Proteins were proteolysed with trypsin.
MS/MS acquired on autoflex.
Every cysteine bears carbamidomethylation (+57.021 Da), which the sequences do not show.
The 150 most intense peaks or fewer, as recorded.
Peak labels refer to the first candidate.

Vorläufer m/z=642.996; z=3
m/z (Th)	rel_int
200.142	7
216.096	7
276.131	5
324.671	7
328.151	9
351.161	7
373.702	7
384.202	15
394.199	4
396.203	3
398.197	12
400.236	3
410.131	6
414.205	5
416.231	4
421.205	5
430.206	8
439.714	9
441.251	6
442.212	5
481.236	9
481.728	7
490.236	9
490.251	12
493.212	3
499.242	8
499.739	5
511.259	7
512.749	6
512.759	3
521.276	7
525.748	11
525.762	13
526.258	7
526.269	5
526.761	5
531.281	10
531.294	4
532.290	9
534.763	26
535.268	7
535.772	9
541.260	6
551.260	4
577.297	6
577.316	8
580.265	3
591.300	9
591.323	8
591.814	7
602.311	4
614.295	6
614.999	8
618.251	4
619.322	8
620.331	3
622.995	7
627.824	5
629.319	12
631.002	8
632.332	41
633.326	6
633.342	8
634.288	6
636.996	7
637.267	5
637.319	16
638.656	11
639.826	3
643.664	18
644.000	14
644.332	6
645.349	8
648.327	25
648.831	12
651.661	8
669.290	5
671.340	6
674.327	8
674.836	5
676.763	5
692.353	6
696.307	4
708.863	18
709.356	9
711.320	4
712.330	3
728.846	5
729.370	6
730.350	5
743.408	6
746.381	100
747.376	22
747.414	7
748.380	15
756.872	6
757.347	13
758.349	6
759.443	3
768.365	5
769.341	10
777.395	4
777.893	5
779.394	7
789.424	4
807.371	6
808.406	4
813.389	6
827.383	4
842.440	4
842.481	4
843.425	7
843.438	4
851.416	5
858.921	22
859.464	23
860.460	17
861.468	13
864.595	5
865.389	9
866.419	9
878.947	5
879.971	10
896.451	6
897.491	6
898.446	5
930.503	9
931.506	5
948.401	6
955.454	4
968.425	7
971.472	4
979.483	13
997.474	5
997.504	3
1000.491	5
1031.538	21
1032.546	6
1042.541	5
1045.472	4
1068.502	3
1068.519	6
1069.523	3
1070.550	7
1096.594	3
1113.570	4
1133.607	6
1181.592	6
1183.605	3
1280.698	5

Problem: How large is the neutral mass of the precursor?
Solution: (m/z − 1.00728) × 3 = 1925.966 Da.

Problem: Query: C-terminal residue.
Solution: Arginine, R.

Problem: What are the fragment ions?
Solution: y4 531.294 | y5 632.332 | y6 746.381 | y7 859.464 | y8 930.503 | y9 1031.538 | y12^2+ 708.863 | y13^2+ 777.395 | y14^2+ 858.921 | b4 511.259 | b5 648.327 | b5^2+ 324.671 | b6^2+ 398.197 | b7 896.451 | b8 997.474 | b8^2+ 499.242 | b9 1068.519 | b9^2+ 534.763 | b10 1181.592 | b10^2+ 591.300 | y7-NH3 842.440 | b7-H2O^2+ 439.714 | b8-H2O 979.483 | b8-H2O^2+ 490.236 | b9-H2O^2+ 525.762 | p-H2O^3+ 636.996 | p-NH3^3+ 637.319 | internal-NT 216.096 | internal-FTTA 421.205 | b8^2+ iso1 499.739 | b9-H2O^2+ iso1 526.269 | b9^2+ iso1 535.268 | b9^2+ iso2 535.772 | y13^2+ iso1 777.893 | y7-NH3 iso1 843.438 | y7 iso1 860.460 | y7 iso2 861.468 | y8 iso1 931.506 | y9 iso1 1032.546 | b9 iso1 1069.523

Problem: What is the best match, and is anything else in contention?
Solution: PLYHHFTTAINTENIR (99%)

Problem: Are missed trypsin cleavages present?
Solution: There are none.

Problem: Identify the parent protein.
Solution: Guanine nucleotide-binding protein subunit alpha-13 (GNA13, Q14344), residues 341 to 356.

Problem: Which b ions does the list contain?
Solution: b4, b5, b6, b7, b8, b9 and b10.